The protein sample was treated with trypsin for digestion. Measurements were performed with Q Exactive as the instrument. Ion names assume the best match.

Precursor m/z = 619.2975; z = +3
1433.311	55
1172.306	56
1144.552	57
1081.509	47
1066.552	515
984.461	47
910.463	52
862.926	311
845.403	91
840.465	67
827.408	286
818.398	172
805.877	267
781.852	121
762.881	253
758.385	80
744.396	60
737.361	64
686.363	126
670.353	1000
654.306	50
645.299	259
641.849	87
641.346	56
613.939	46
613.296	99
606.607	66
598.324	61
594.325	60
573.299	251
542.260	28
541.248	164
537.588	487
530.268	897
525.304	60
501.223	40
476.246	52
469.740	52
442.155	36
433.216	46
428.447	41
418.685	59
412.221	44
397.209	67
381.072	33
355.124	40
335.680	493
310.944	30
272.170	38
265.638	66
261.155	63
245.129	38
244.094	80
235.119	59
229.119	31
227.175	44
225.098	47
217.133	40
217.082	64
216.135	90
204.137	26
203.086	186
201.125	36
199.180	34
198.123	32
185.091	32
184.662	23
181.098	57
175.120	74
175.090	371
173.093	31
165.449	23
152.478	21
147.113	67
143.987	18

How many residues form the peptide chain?
A total of 18 residues.

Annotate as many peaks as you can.
670.353  y7
1066.552  y11
335.680  y7++
175.090  a2
862.926  y17++
827.408  y16++
762.881  y15++
573.299  y6
203.086  b2
818.398  y16-H2O++
613.296  precursor-H2O+++
216.135  SK internal
641.849  y13++ isotope
244.094  EN internal
147.113  y1
397.209  PEGL internal
840.465  y9
217.082  ES internal
261.155  y3
641.346  y13++
476.246  y5
412.221  y9-NH3++
198.123  SK-H2O internal
185.091  PS internal
204.137  y2

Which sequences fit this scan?
MAENESKPEGLPPSQGGK
Match probability: 99%
Alternative assignments: n/a

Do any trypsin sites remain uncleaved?
It has none.

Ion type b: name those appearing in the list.
b2.

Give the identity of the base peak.
The peak at m/z 670.353 comes from y7, that is, the last 7 residues (PPSQGGK), charge 1+.

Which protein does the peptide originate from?
Probable ADP-ribosylation factor GTPase-activating protein AGD6 (AGD6, Q9M354), residues 213 to 230; the same sequence is also encoded elsewhere (other genes: 6).